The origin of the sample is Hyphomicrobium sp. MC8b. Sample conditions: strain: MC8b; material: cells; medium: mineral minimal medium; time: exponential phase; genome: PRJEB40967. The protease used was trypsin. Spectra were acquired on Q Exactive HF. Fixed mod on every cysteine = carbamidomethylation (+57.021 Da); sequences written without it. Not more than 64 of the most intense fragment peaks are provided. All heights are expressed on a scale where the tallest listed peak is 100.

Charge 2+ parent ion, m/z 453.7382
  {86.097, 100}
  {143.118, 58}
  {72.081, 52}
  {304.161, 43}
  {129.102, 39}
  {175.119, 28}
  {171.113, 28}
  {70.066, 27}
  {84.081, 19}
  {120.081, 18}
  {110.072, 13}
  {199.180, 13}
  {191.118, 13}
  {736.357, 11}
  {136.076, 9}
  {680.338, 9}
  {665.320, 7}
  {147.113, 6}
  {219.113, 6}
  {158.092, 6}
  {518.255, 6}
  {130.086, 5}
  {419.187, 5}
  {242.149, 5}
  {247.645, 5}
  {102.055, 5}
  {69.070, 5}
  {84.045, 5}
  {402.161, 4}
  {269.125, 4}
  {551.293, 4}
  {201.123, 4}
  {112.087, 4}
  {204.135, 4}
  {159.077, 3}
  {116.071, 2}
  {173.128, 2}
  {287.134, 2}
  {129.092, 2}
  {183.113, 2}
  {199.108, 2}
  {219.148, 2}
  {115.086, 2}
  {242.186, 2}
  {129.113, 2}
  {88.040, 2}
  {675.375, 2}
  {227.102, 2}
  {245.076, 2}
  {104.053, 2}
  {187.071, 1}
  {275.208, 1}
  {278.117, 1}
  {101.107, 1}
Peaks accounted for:
175.12  y1
304.16  y2
419.19  y3
518.26  y4
665.32  y5
736.36  y6
171.11  b2
242.15  b3
158.09  y1-NH3
287.13  y2-NH3
402.16  y3-NH3
143.12  a2
191.12  int AF-CO
219.11  int AF
245.08  int DE
72.08  immonium V
84.05  immonium E-H2O
88.04  immonium D
102.06  immonium E
112.09  immonium R-NH3
120.08  immonium F
129.11  immonium R
Best match: AVAFVDER
Confidence in the match: 99%
Modified residues: none | Formula: C40H63N11O13 | Calculated mass: 905.4607 Da | Precursor error: +1.3 ppm | Backbone bonds with an ion: 6 of 7 | Residues the ladder does not order: A1-V2